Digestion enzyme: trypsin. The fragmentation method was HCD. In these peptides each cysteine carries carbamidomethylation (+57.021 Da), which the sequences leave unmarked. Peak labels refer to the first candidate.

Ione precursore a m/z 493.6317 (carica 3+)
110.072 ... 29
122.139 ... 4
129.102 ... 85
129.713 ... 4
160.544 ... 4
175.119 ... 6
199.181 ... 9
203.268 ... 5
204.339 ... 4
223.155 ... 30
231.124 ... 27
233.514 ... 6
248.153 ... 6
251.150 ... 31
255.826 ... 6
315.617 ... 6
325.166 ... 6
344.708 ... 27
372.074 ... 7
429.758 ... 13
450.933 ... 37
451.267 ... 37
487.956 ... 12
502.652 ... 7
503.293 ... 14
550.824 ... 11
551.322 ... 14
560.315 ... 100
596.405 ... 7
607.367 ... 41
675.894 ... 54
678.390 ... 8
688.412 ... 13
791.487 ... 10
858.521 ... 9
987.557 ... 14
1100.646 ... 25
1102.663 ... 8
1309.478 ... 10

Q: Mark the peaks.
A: H immonium 110.072, y1 175.119, internal-HI-28 223.155, b2-18 248.153, internal-HI 251.150, y6^2 344.708, y8^2 429.758, y12^3 450.933, y12^3 isotope 451.267, p-17^3 487.956, y4 503.293, y10^2 550.824, y10^2 isotope 551.322, y5 560.315, y11^2 607.367, y12^2 675.894, b6 678.390, y6 688.412, y8 858.521, y9 987.557, y10 1100.646

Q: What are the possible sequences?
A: KHIIEGLKGSLQR
Reliability: 0.99
Other possibilities: none found